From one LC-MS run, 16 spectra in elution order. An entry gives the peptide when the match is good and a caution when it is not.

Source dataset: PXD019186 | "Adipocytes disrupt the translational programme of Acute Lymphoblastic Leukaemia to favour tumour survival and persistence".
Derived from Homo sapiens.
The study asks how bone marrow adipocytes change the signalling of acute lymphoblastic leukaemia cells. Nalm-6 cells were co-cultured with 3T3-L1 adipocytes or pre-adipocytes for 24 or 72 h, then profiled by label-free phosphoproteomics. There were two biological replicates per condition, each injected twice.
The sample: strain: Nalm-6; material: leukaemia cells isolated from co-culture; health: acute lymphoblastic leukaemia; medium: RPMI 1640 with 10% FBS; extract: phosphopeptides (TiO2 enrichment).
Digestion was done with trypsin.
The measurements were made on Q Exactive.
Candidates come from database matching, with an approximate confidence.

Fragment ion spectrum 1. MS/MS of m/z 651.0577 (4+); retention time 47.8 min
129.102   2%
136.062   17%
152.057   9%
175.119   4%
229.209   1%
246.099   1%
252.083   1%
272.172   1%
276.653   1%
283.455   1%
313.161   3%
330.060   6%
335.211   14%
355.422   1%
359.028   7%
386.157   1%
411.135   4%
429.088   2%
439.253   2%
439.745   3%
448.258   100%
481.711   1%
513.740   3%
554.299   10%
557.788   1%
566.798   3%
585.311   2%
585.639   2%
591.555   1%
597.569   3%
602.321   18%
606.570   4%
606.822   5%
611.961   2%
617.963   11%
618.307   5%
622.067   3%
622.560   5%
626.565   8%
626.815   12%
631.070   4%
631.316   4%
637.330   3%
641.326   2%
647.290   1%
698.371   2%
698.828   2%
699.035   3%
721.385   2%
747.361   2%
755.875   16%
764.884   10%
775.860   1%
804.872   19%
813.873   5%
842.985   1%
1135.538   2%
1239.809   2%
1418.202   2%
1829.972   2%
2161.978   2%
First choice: SRS[Phospho]PITTNHRPS[Phospho]PDPEQRPLR
Confidence: moderate, 65%
Could also be: S[Phospho]RSPITTNHRPS[Phospho]PDPEQRPLR [very low, 20%]
The site of the modification is ambiguous.
Fragment annotation (best match):
m/z 175.119: y1
m/z 313.161: b3-H3PO4
m/z 335.211: y5²⁺
m/z 411.135: b3
m/z 439.253: y7-H2O²⁺
m/z 439.745: y7-NH3²⁺
m/z 448.258: y7²⁺
m/z 554.299: y9²⁺
m/z 566.798: b10-H3PO4²⁺
m/z 626.565: prec-H3PO4⁴⁺
m/z 626.815: prec-H3PO4⁴⁺+i
m/z 637.330: y11-H3PO4²⁺
m/z 698.828: b12-H3PO4²⁺
m/z 747.361: b13-H3PO4²⁺
m/z 804.872: b14-H3PO4²⁺

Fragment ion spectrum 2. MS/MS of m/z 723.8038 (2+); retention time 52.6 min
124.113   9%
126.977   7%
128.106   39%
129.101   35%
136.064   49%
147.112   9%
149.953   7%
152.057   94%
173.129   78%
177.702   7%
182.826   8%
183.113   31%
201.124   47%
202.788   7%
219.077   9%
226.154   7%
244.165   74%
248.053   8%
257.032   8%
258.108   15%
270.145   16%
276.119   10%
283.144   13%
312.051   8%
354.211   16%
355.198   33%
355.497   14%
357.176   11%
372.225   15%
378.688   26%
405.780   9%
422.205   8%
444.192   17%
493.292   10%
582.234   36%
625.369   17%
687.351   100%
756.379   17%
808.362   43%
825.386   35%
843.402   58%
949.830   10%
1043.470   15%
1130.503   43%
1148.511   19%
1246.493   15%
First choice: VTSSMSS[Phospho]PSMQPK
Confidence: very high, 98%
Could also be: n/a
Mods: phosphorylation on S7
Mass error: -0.1 ppm
Fragment annotation:
m/z 129.101: y1-H2O
m/z 147.112: y1
m/z 173.129: a2
m/z 183.113: b2-H2O
m/z 201.124: b2
m/z 226.154: y2-H2O
m/z 244.165: y2
m/z 258.108: internal TSS-H2O
m/z 270.145: b3-H2O
m/z 276.119: internal TSS
m/z 355.198: y3-NH3
m/z 357.176: b4-H2O
m/z 372.225: y3
m/z 378.688: y7-H3PO4²⁺
m/z 422.205: y8-H3PO4²⁺
m/z 444.192: internal PSMQ
m/z 687.351: y6
m/z 756.379: y7-H3PO4
m/z 843.402: y8-H3PO4
m/z 1148.511: y11-H3PO4
m/z 1246.493: y11

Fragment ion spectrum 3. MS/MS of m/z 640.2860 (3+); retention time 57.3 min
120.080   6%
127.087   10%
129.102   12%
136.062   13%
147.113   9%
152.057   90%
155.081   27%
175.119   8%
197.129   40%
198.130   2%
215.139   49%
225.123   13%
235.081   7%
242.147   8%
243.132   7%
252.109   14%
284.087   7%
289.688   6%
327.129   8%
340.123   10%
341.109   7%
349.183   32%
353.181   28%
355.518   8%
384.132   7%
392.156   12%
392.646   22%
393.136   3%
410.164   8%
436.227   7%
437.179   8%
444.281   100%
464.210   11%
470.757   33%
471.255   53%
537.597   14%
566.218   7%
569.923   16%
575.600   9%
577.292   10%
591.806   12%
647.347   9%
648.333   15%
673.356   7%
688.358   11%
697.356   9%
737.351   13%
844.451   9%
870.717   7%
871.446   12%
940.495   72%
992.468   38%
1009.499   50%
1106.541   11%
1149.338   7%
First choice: ELQGDGPPSS[Phospho]PTNDPTVK
Confidence: low, 60%
Could also be: ELQGDGPPS[Phospho]SPTNDPTVK [very low, 30%]
The site of the modification is ambiguous.
Fragment annotation (best match):
m/z 129.102: y1-H2O
m/z 147.113: y1
m/z 215.139: a2
m/z 225.123: b2-H2O
m/z 243.132: b2
m/z 327.129: internal NDP
m/z 353.181: b3-H2O
m/z 436.227: y8²⁺
m/z 444.281: y4
m/z 673.356: y6
m/z 871.446: y8

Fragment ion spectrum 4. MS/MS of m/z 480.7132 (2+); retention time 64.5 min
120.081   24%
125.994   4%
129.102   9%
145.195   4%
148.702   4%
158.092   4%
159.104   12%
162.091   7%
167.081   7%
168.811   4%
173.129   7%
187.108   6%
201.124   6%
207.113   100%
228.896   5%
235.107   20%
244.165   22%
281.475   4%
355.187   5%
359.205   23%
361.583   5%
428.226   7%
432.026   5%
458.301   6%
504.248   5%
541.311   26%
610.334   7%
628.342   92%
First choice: SFSIS[Phospho]PSR
Confidence: high, 85%
Could also be: n/a
Mods: phosphorylation on S5
Mass error: +0.5 ppm
Fragment annotation:
m/z 120.081: imm F
m/z 158.092: y1-NH3
m/z 173.129: internal SI-CO
m/z 201.124: internal SI
m/z 207.113: a2
m/z 235.107: b2
m/z 359.205: y3
m/z 428.226: y4-H3PO4
m/z 504.248: b5-H3PO4
m/z 541.311: y5-H3PO4
m/z 628.342: y6-H3PO4

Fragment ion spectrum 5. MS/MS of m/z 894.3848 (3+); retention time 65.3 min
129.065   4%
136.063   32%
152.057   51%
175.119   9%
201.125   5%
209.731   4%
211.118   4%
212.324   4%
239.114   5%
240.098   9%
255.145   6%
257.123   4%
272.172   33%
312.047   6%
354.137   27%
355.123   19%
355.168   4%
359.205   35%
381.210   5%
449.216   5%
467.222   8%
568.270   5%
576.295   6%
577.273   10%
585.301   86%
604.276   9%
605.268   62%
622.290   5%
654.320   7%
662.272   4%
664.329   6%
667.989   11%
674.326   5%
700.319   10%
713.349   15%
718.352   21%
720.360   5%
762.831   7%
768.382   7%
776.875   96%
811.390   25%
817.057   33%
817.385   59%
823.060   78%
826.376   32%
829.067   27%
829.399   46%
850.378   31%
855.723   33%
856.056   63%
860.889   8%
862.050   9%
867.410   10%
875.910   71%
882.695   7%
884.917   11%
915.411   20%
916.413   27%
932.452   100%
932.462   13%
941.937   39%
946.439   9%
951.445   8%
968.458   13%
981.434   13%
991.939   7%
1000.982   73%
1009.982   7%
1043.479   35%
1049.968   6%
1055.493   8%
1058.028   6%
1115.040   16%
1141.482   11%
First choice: QQDLHLES[Phospho]PQRQPEYS[Phospho]PESPR
Confidence: very high, 99%
Could also be: n/a
Mods: phosphorylation on S8 and phosphorylation on S16
Mass error: +0.2 ppm
Fragment annotation:
m/z 175.119: y1
m/z 239.114: b2-H2O
m/z 240.098: b2-NH3
m/z 255.145: y2-NH3
m/z 257.123: b2
m/z 272.172: y2
m/z 354.137: b3-H2O
m/z 355.123: b3-NH3
m/z 359.205: y3
m/z 467.222: b4-H2O
m/z 568.270: y5-NH3
m/z 585.301: y5
m/z 604.276: b5-H2O
m/z 605.268: b5-NH3
m/z 622.290: b5
m/z 654.320: y6-H3PO4
m/z 664.329: y11-H3PO4²⁺
m/z 718.352: b6-NH3
m/z 776.875: y13-H3PO4²⁺
m/z 817.385: y7-H3PO4
m/z 946.439: y8-H3PO4
m/z 981.434: y16-H3PO4²⁺
m/z 1043.479: y9-H3PO4
m/z 1049.968: y17-H3PO4²⁺

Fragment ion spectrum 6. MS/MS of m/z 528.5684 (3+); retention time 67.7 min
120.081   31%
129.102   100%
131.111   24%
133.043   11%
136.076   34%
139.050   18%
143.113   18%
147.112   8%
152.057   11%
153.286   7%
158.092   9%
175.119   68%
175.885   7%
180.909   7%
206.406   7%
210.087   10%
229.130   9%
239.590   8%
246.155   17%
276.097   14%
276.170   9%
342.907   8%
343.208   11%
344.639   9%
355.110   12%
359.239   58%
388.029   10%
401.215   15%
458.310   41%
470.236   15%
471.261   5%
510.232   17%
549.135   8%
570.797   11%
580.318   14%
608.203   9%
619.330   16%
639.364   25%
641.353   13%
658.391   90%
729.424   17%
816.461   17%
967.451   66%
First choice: TQS[Phospho]PGGC[Carbamidomethyl]SAEAVLAR
Confidence: moderate, 65%
Could also be: T[Phospho]QSPGGC[Carbamidomethyl]SAEAVLAR [very low, 35%]
The site of the modification is ambiguous.
Fragment annotation (best match):
m/z 133.043: imm C(cam)
m/z 158.092: y1-NH3
m/z 175.119: y1
m/z 229.130: y2-NH3
m/z 246.155: y2
m/z 359.239: y3
m/z 458.310: y4
m/z 510.232: b6-H3PO4
m/z 608.203: b6
m/z 641.353: y6-NH3
m/z 658.391: y6
m/z 729.424: y7
m/z 816.461: y8

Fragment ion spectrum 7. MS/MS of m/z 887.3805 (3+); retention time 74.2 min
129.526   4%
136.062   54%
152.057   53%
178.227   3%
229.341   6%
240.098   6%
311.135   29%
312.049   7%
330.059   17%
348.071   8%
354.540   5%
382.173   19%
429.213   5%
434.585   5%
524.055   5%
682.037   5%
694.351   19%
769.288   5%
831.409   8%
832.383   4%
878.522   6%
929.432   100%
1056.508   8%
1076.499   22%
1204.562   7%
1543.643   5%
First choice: [Gln->pyro-Glu]-QQAAYYAQTS[Phospho]PQGM[Oxidation]PQHPPAPQGQ
Confidence: low, 45%
Could also be: [Gln->pyro-Glu]-QQAAYY[Phospho]AQTSPQGM[Oxidation]PQHPPAPQGQ [very low, 25%]; [Gln->pyro-Glu]-QQAAY[Phospho]YAQTSPQGM[Oxidation]PQHPPAPQGQ [very low, 15%]; [Gln->pyro-Glu]-QQAAYYAQT[Phospho]SPQGM[Oxidation]PQHPPAPQGQ [very low, 5%]
The site of the modification is ambiguous.
Fragment annotation (best match):
m/z 240.098: b2
m/z 311.135: b3
m/z 382.173: b4
m/z 429.213: y4
m/z 694.351: y7
m/z 831.409: y8

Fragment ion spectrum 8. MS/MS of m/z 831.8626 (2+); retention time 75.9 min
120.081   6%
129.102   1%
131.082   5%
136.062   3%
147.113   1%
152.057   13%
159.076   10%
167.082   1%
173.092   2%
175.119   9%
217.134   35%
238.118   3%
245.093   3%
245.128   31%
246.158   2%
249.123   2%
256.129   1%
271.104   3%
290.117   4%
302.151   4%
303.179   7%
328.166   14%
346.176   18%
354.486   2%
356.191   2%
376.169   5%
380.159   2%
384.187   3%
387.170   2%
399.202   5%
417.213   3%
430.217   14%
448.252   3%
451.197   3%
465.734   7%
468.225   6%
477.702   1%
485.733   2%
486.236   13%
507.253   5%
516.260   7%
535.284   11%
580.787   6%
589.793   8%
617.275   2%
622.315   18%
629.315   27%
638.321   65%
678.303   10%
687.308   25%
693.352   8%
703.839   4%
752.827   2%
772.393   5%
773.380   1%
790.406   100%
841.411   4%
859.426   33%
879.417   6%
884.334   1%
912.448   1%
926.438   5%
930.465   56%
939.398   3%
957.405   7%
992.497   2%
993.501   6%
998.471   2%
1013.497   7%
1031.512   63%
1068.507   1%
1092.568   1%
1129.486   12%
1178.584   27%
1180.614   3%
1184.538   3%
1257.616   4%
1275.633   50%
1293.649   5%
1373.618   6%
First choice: SAMPFTAS[Phospho]PASSTTAR
Confidence: very high, 99%
Could also be: n/a
Mods: phosphorylation on S8
Mass error: -0.8 ppm
Fragment annotation:
m/z 120.081: imm F
m/z 131.082: a2
m/z 159.076: b2
m/z 173.092: internal TA
m/z 175.119: y1
m/z 217.134: internal PF-CO
m/z 238.118: internal PAS-H2O
m/z 245.128: internal PF
m/z 246.158: y2
m/z 249.123: internal FT
m/z 256.129: internal PAS
m/z 290.117: b3
m/z 328.166: internal PFT-H2O
m/z 346.176: internal PFT
m/z 376.169: internal MPF
m/z 387.170: b4
m/z 417.213: internal PFTA
m/z 430.217: y9-H3PO4²⁺
m/z 448.252: y4
m/z 465.734: y10-H3PO4²⁺
m/z 516.260: y11-H3PO4²⁺
m/z 535.284: y5
m/z 589.793: y12-H3PO4²⁺
m/z 617.275: b6-H2O
m/z 622.315: y6
m/z 638.321: y13-H3PO4²⁺
m/z 678.303: y13-H2O²⁺
m/z 687.308: y13²⁺
m/z 693.352: y7
m/z 703.839: y14-H3PO4²⁺
m/z 752.827: y14²⁺
m/z 772.393: y8-H2O
m/z 773.380: y8-NH3
m/z 790.406: y8
m/z 859.426: y9-H3PO4
m/z 930.465: y10-H3PO4
m/z 939.398: y9-H2O
m/z 957.405: y9
m/z 1031.512: y11-H3PO4
m/z 1129.486: y11
m/z 1178.584: y12-H3PO4
m/z 1275.633: y13-H3PO4
m/z 1373.618: y13

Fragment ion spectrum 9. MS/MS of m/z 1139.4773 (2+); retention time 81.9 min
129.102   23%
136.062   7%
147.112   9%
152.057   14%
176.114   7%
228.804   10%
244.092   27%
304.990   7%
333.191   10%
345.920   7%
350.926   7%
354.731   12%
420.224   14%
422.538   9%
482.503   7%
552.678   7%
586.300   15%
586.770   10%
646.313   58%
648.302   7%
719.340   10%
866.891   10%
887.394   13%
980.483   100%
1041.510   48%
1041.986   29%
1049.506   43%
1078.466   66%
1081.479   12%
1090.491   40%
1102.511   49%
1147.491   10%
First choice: SSSVSPSSWKS[Phospho]PPAS[Phospho]PESWK
Confidence: moderate, 80%
Could also be: n/a
Fragment annotation:
m/z 129.102: y1-H2O
m/z 147.112: y1
m/z 244.092: b3-H2O
m/z 333.191: y2
m/z 420.224: y3
m/z 586.300: internal PSSWK
m/z 646.313: y5
m/z 866.891: y15-H3PO4²⁺
m/z 887.394: b9-H2O
m/z 980.483: y9-H3PO4
m/z 1078.466: y9
m/z 1090.491: prec-H3PO4²⁺
m/z 1102.511: b11-H3PO4
m/z 1147.491: y10-H3PO4

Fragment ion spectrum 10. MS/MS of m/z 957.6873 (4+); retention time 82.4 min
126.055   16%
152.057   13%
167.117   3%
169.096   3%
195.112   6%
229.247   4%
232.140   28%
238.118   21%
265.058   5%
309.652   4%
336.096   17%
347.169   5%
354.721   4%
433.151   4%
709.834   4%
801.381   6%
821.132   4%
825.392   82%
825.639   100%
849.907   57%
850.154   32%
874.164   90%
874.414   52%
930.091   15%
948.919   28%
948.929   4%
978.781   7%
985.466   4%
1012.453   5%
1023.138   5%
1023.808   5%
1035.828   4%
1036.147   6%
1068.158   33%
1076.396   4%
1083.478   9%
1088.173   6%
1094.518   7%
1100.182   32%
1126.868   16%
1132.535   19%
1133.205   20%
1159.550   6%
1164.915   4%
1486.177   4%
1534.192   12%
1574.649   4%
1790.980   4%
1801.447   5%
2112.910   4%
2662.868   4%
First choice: S[Phospho]PAPPPPAVFPAARPEPGDGLSSPAGGSYETGDRDDGR
Confidence: high, 90%
Could also be: n/a
Mods: phosphorylation on S1
Mass error: -0.6 ppm
Fragment annotation:
m/z 232.140: y2
m/z 238.118: b3-H3PO4
m/z 265.058: b2
m/z 309.652: y5²⁺
m/z 336.096: b3
m/z 347.169: y3
m/z 433.151: b4
m/z 948.919: y19²⁺
m/z 978.781: y29³⁺
m/z 1083.478: y22²⁺
m/z 1100.182: y33³⁺
m/z 1132.535: y34³⁺

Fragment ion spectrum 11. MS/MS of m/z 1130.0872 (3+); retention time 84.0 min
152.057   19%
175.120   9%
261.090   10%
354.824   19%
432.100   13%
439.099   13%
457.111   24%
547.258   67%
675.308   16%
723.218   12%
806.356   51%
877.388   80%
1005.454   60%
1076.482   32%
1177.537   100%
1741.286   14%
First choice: ADMEENEEIS[Phospho]S[Phospho]DEEETNVTAQAMQSNNGR
Confidence: low, 40%
Could also be: ADMEENEEIS[Phospho]SDEEET[Phospho]NVTAQAMQSNNGR [very low, 30%]; ADMEENEEISS[Phospho]DEEET[Phospho]NVTAQAMQSNNGR [very low, 20%]
The site of the modification is ambiguous.
Fragment annotation (best match):
m/z 175.120: y1
m/z 261.090: internal ME
m/z 547.258: y5
m/z 675.308: y6
m/z 806.356: y7
m/z 877.388: y8
m/z 1005.454: y9
m/z 1076.482: y10
m/z 1177.537: y11

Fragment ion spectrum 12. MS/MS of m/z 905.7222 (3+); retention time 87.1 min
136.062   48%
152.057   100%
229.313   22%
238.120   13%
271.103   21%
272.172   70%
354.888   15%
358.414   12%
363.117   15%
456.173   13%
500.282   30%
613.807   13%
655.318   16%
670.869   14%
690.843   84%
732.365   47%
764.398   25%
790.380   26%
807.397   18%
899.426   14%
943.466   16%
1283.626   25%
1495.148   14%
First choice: S[Phospho]NSIDGSNVTVT[Phospho]PGPGEQTVDVEPR
Confidence: very low, 35%
Could also be: SNS[Phospho]IDGSNVTVT[Phospho]PGPGEQTVDVEPR [very low, 20%]; SNSIDGS[Phospho]NVTVT[Phospho]PGPGEQTVDVEPR [very low, 15%]; SNSIDGSNVT[Phospho]VT[Phospho]PGPGEQTVDVEPR [very low, 5%]
The site of the modification is ambiguous.
Fragment annotation (best match):
m/z 271.103: b3-H3PO4
m/z 272.172: y2
m/z 500.282: y4
m/z 613.807: y11²⁺
m/z 690.843: y13²⁺
m/z 732.365: y14-H3PO4²⁺
m/z 1283.626: y12

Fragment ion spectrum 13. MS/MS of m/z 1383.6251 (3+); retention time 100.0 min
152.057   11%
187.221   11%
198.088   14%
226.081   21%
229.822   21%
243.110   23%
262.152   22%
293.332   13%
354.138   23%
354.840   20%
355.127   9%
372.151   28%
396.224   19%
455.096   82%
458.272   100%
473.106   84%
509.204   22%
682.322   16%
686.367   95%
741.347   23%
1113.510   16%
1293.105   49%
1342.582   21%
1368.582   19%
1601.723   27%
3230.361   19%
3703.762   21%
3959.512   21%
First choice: QNEPGLQTEDVQKPPLQMDNSVFLDDDS[Phospho]NQPMPVSR
Confidence: low, 60%
Could also be: n/a
Fragment annotation:
m/z 226.081: b2-NH3
m/z 243.110: b2
m/z 262.152: y2
m/z 354.138: b3-H2O
m/z 355.127: b3-NH3
m/z 372.151: b3
m/z 396.224: internal PGLQ
m/z 458.272: y4
m/z 509.204: b5-NH3
m/z 682.322: internal PPLQMD
m/z 686.367: y6
m/z 1342.582: y12-H3PO4

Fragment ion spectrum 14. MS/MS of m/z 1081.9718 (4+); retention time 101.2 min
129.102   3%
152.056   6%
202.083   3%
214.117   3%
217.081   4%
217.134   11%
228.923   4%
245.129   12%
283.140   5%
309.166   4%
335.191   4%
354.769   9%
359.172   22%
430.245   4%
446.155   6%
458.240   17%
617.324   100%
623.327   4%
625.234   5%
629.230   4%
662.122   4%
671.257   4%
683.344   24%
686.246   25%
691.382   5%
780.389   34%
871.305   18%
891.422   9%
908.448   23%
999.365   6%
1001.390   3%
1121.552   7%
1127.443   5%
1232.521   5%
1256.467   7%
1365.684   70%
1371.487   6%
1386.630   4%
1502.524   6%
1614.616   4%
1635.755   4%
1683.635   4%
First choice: VRS[Phospho]SDMDQQEDMISGVENSNVSENDIPFNVQYPGQTSK
Confidence: low, 50%
Could also be: VRSS[Phospho]DMDQQEDMISGVENSNVSENDIPFNVQYPGQTSK [very low, 35%]
The site of the modification is ambiguous.
Fragment annotation (best match):
m/z 129.102: y1-H2O
m/z 202.083: internal NS
m/z 214.117: internal NV
m/z 217.081: internal SE
m/z 217.134: internal PF-CO
m/z 245.129: internal PF
m/z 283.140: internal PGQ
m/z 309.166: y6²⁺
m/z 335.191: y3
m/z 359.172: internal PFN
m/z 446.155: internal SEND
m/z 458.240: internal PFNV
m/z 617.324: y6
m/z 625.234: b5
m/z 683.344: y12²⁺
m/z 686.246: b11²⁺
m/z 780.389: y7
m/z 871.305: b7
m/z 891.422: y8-NH3
m/z 908.448: y8
m/z 999.365: b8
m/z 1121.552: y10
m/z 1256.467: b10
m/z 1365.684: y12
m/z 1371.487: b11
m/z 1502.524: b12

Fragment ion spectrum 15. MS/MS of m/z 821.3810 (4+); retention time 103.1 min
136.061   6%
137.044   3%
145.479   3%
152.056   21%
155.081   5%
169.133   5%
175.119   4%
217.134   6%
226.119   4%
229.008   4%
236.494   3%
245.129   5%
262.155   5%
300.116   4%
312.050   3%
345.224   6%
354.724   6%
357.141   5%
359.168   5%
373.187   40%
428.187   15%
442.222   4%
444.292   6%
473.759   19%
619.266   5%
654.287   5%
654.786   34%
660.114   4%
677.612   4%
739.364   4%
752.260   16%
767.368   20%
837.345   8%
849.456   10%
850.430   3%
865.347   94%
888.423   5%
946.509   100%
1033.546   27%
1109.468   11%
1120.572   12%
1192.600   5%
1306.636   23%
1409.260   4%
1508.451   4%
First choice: RSDS[Phospho]PEIPFQAAAGPSDGLDASSPGNSFVGLR
Confidence: very high, 98%
Could also be: n/a
Mods: phosphorylation on S4
Mass error: -1.3 ppm
Fragment annotation:
m/z 155.081: internal GP
m/z 175.119: y1
m/z 217.134: internal PF-CO
m/z 226.119: internal AGP
m/z 245.129: internal PF
m/z 300.116: internal PSD
m/z 345.224: y3
m/z 357.141: internal GPSD
m/z 359.168: b3
m/z 373.187: internal PFQ
m/z 428.187: b4-H3PO4
m/z 444.292: y4
m/z 473.759: y9²⁺
m/z 619.266: b10²⁺
m/z 654.287: b6-H3PO4
m/z 654.786: b11²⁺
m/z 752.260: b6
m/z 767.368: b7-H3PO4
m/z 837.345: a7
m/z 849.456: y8
m/z 865.347: b7
m/z 888.423: y18²⁺
m/z 946.509: y9
m/z 1033.546: y10
m/z 1109.468: b9
m/z 1120.572: y11
m/z 1306.636: y13

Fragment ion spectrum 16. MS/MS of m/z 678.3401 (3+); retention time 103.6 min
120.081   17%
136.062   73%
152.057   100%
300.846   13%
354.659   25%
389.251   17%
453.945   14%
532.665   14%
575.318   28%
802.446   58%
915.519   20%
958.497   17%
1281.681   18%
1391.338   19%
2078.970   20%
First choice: T[Phospho]PASINATPANINLADLTR
Confidence: very low, 30%
Could also be: TPASINAT[Phospho]PANINLADLTR [very low, 20%]; TPAS[Phospho]INATPANINLADLTR [very low, 10%]
The site of the modification is ambiguous.
Fragment annotation (best match):
m/z 389.251: y3
m/z 575.318: y5
m/z 802.446: y7
m/z 915.519: y8
m/z 1281.681: y12-NH3